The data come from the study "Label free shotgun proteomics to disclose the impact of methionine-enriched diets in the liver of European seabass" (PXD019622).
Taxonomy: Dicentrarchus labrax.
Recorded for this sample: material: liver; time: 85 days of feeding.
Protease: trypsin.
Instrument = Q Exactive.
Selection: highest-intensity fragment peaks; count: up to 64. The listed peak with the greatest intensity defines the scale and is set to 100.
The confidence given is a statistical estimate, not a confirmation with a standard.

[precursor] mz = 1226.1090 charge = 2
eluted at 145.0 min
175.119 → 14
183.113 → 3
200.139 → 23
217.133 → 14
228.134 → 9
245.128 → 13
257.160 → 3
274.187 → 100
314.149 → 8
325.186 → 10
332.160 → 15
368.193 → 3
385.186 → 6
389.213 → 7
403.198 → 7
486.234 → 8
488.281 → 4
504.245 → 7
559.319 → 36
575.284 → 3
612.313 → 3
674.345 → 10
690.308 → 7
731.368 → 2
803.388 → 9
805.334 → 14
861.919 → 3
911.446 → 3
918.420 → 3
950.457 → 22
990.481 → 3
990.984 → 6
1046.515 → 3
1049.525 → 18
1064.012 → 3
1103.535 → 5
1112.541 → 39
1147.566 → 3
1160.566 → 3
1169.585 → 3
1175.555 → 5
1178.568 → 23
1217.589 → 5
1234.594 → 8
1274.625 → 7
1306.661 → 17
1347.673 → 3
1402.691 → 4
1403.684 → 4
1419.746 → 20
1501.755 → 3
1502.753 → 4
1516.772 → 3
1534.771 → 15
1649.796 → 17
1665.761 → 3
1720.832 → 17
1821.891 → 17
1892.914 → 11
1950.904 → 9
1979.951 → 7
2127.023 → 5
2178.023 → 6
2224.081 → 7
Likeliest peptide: NLPFSATADDLKEVFEDAVDVR
Probability: 0.99
Mods: none | Bond coverage: 19 of 21 | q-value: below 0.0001 | Protein's organism: Dicentrarchus labrax
Interpreted peaks: 175.119 [y1], 200.139 [a2], 217.133 [int PF-CO], 228.134 [b2], 245.128 [int PF], 257.160 [y2-NH3], 274.187 [y2], 314.149 [int PFS-H2O], 325.186 [b3], 332.160 [int PFS], 389.213 [y3], 403.198 [int PFSA], 488.281 [y4], 504.245 [int PFSAT], 559.319 [y5], 575.284 [int PFSATA], 612.313 [b6-H2O], 674.345 [y6], 731.368 [b7], 803.388 [y7], 911.446 [y16++], 950.457 [y8], 990.481 [y18++], 990.984 [y18++ isotope], 1049.525 [y9], 1064.012 [y19++], 1103.535 [y20-H2O++], 1112.541 [y20++], 1160.566 [y10-H2O], 1178.568 [y10], 1217.589 [prec-NH3++], 1306.661 [y11], 1402.691 [b13], 1403.684 [b13 isotope], 1419.746 [y12], 1501.755 [b14], 1502.753 [b14 isotope], 1516.772 [y13-H2O], 1534.771 [y13], 1649.796 [y14], 1720.832 [y15], 1821.891 [y16], 1979.951 [y18], 2127.023 [y19], 2178.023 [b20], 2224.081 [y20]